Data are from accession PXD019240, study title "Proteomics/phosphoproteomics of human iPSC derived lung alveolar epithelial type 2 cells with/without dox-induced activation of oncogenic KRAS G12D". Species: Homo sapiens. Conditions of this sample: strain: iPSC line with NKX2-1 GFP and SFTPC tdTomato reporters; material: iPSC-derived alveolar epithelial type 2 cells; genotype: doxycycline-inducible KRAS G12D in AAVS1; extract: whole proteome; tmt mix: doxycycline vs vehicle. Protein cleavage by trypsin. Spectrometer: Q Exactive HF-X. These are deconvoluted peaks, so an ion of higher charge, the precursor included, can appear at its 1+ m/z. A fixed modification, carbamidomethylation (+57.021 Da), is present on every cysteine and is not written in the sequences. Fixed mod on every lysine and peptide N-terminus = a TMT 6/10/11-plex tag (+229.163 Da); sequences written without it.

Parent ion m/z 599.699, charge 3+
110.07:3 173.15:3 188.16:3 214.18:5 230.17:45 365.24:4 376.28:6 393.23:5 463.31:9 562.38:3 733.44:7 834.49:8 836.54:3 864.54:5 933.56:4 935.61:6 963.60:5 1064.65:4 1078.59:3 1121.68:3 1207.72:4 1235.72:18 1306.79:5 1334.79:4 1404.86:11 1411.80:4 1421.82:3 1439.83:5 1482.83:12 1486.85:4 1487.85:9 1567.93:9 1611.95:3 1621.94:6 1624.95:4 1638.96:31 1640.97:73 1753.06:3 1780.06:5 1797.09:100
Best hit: YGGKVTGNVSK, probability 0.99
Elemental formula: C72[13C]12H140N17[15N]3O22 | Theoretical neutral mass: 1796.0765 Da | Share of listed intensity explained: 59% | Backbone bonds with an ion: 8 of 10 | Protein match: Replication factor C subunit 1 (RFC1, P35251) | Species: Homo sapiens | Precursor neutral mass: 1796.075 Da
Explained peaks: y1 376.28, y2 463.31, y3 562.38, y5 733.44, y6 834.49, y7 933.56, y10 1404.86, b1 393.23, b4 864.54, b5 963.60, b6 1064.65, b7 1121.68, b8 1235.72, b9 1334.79, b10 1421.82, a1 365.24, a4 836.54, a5 935.61, a8 1207.72, a9 1306.79, prec 1797.09, cleaved tag 230.17